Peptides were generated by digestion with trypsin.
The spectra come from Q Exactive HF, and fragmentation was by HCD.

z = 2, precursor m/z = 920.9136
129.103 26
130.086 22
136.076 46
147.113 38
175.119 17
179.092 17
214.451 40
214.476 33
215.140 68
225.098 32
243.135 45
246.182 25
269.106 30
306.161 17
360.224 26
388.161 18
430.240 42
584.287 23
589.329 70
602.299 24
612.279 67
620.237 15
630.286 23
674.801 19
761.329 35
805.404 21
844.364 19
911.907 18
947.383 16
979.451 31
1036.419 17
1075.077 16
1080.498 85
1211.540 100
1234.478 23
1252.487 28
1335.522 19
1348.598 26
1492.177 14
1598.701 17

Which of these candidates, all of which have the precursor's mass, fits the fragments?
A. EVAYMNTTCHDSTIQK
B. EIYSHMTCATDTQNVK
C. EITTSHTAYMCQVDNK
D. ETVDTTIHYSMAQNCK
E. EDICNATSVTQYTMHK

Answer: B

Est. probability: 99%
Matched peaks: {"y1-H2O": 129.10, "y1-NH3": 130.09, "Y immonium": 136.08, "y1": 147.11, "a2": 215.14, "internal SH": 225.10, "b2": 243.14, "y2": 246.18, "internal HM": 269.11, "y3": 360.22, "internal YSH": 388.16, "y5": 589.33, "b5-H2O": 612.28, "b5": 630.29, "y12++": 674.80, "b6": 761.33, "y7": 805.40, "b7-H2O": 844.36, "precursor-H2O++": 911.91, "b8-H2O": 947.38, "y9": 979.45, "b9": 1036.42, "y10": 1080.50, "y11": 1211.54, "b11-H2O": 1234.48, "b11": 1252.49, "b12-H2O": 1335.52, "y12": 1348.60, "y14": 1598.70}